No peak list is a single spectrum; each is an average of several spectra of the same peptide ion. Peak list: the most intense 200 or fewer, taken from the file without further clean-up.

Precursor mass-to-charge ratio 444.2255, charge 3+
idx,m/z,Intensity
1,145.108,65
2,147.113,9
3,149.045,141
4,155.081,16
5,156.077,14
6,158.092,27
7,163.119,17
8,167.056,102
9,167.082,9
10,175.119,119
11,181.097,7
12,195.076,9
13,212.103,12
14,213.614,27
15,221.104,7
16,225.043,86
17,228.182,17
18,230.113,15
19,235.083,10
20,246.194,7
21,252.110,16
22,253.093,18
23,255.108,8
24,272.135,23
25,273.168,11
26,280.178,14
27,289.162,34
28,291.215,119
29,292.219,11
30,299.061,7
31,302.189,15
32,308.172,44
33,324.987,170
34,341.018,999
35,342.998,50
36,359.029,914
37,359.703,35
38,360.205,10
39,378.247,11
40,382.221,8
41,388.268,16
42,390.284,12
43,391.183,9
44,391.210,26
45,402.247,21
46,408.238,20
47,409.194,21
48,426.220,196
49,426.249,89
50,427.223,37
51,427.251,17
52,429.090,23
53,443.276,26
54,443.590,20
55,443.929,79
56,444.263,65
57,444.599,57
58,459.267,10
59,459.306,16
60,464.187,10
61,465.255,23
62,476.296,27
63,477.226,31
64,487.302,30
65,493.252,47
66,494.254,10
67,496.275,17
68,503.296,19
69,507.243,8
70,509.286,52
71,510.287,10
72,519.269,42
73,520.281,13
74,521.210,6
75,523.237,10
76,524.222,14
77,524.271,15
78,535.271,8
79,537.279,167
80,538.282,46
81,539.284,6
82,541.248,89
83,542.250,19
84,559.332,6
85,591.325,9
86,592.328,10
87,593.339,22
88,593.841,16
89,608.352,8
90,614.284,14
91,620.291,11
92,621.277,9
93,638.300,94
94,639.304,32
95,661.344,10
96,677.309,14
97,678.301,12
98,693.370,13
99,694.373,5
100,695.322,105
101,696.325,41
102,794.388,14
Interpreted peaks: 175.12 [y1+], 289.16 [y2+], 426.22 [y3+], 213.61 [y3++], 541.25 [y4+], 638.30 [y5+], 695.32 [y6+], 794.39 [y7+], 308.17 [b1+], 537.28 [b3+], 693.37 [b5+], 158.09 [y1-NH3+], 272.14 [y2-NH3+], 409.19 [y3-NH3+], 523.24 [y4-H2O+], 524.22 [y4-NH3+], 620.29 [y5-H2O+], 621.28 [y5-NH3+], 677.31 [y6-H2O+], 678.30 [y6-NH3+], 391.21 [b2-H2O+], 519.27 [b3-H2O+], 280.18 [a1+], 509.29 [a3+], 464.19 [int PDHN], 145.11 [whole tag], 427.22 [y3+ 13C], 510.29 [a3+ 13C], 520.28 [b3-H2O+ 13C], 538.28 [b3+ 13C], 539.28 [b3+ 13C2], 542.25 [y4+ 13C], 639.30 [y5+ 13C], 694.37 [b5+ 13C], 696.33 [y6+ 13C]
Shortlist:
* [iTRAQ4plex]-YTQVGPDHNR [0.99]
Intensity explained: 28% | Backbone bonds with an ion: 8 of 9 | Residues whose order the peaks leave open: T2-Q3

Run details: The analysed material came from Plasmodium falciparum. Fragmentation used: HCD.